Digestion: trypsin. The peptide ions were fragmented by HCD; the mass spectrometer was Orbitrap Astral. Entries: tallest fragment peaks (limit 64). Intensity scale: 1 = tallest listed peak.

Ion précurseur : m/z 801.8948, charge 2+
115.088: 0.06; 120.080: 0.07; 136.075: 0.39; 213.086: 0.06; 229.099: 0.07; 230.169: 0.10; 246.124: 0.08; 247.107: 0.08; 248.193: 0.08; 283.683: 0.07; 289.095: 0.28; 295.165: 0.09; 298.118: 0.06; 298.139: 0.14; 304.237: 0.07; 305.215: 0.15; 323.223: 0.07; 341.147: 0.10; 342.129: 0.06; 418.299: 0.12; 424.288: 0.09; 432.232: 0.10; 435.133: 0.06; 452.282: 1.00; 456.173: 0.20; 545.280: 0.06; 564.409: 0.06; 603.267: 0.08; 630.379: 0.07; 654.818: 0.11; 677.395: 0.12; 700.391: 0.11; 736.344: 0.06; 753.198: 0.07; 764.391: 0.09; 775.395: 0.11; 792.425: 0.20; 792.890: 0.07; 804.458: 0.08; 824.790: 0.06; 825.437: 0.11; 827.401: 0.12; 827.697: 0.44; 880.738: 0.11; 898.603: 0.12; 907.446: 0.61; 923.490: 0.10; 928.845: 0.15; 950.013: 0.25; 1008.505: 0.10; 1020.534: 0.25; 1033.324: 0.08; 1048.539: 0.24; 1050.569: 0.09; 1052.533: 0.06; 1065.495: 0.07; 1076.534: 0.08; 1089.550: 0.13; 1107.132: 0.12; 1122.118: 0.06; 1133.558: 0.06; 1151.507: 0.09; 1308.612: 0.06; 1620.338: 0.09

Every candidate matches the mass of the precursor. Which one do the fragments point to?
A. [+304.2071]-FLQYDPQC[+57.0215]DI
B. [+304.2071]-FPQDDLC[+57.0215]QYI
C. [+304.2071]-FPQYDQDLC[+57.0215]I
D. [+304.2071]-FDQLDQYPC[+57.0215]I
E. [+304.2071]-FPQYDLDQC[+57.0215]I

[+304.2071]-FPQDDLC[+57.0215]QYI, listed as B. b and y ions with a match: 2 for A, 8 for B, 3 for C, 3 for D and 3 for E.

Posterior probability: 99%
Matched peaks: b1+ 452.282, b5+ 907.446, imm. Y 136.075, b6+ 1020.534, int. PQDD 456.173, b4+ 792.425, whole tag 305.215, b3+ 677.395, b4-NH3+ 775.395, int. PQD 341.147, a1+ 424.288, y9+ 1151.507, y2+ 295.165, imm. F 120.080, precursor-H2O++ 792.890, b8+ 1308.612